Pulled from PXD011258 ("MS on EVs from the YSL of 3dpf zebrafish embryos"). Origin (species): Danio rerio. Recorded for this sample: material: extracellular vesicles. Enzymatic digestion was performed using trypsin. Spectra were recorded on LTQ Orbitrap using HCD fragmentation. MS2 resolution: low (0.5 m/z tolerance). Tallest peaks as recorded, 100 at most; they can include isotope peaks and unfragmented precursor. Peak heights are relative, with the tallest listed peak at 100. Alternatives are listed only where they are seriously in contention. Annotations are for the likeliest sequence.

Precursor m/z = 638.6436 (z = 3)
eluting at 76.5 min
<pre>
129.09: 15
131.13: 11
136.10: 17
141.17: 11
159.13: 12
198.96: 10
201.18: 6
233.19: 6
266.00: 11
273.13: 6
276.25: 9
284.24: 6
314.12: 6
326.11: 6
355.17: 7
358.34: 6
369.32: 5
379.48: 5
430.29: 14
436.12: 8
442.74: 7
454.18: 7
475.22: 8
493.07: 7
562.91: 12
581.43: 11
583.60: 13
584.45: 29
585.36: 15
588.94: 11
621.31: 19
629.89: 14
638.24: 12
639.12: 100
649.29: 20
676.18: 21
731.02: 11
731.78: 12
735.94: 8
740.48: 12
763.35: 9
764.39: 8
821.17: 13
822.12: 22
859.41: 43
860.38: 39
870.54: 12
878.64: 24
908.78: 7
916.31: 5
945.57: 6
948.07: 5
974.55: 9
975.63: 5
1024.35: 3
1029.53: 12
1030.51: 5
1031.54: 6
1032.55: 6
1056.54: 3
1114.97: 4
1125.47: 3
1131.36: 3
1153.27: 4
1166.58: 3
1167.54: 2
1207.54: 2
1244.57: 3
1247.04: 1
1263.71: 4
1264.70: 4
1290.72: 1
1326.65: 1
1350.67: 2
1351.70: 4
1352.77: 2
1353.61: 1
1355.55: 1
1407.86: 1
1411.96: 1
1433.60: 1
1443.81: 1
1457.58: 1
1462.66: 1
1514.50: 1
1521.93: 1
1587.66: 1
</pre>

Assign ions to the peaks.
y5 649.29; y7 +PI 859.41; y7²⁺ 430.29; y9 +GI 1029.53; y10 +H 1166.58; y10²⁺ 583.60; y11 +P 1263.71; y12 +S 1350.67; y12²⁺ 676.18; y14²⁺ +YQ 821.17; y15²⁺ +N 878.64; b2 +GT 159.13; b3 +N 273.13; b4 +Y 436.12; b16²⁺ 870.54; y13-H2O²⁺ 731.02; b2-H2O 141.17; a2 131.13; imm Y 136.10; y9 iso1 1030.51; y10 iso1 1167.54

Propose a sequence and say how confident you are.
GTNYQSPHGIPIDMLDR - near certain, 99%

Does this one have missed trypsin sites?
None.

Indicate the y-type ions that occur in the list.
y5, y7, y9, y10, y11, y12, y14 and y15.

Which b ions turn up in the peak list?
b2, b3, b4 and b16.